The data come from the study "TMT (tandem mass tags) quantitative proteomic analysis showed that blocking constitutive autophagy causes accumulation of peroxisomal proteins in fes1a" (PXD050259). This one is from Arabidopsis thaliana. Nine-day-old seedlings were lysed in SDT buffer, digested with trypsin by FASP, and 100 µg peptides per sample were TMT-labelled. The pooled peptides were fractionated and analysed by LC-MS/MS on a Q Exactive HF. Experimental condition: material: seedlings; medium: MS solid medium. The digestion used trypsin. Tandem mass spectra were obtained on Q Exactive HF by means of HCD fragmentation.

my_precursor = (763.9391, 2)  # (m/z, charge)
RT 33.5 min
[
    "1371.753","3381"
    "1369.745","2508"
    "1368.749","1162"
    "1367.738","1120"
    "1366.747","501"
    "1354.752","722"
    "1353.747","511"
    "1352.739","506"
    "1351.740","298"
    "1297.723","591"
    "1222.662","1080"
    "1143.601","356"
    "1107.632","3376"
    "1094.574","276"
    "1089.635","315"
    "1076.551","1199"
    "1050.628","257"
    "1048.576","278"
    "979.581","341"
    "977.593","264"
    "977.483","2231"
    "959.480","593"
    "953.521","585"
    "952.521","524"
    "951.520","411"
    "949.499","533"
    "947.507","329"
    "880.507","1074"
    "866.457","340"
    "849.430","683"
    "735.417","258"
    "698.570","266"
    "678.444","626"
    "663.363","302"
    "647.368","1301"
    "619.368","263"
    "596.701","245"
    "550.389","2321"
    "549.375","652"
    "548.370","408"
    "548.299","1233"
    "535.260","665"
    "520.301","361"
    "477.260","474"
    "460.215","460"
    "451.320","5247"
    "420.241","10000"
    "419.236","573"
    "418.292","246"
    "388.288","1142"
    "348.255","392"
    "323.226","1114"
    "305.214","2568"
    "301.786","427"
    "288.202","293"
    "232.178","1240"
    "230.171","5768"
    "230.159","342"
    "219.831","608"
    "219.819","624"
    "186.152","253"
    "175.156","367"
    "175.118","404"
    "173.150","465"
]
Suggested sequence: [+304.2071]-N[+0.9840]GAVDSQVK[+304.2071] (confidence 99%)
Monoisotopic mass: 1525.8597 Da | Matched intensity: 50% | Stretches of unproven order: D5-S6
Marked peaks: intact tag = 305.214, b1 = 420.241, y1 = 451.320, b2 = 477.260, a3 = 520.301, b3 = 548.299, y2 = 550.389, b4 = 647.368, y3 = 678.444, b6 = 849.430, y5 = 880.507, b7-H2O = 959.480, b7 = 977.483, y6 = 979.581, b8 = 1076.551, y8-H2O = 1089.635, y8 = 1107.632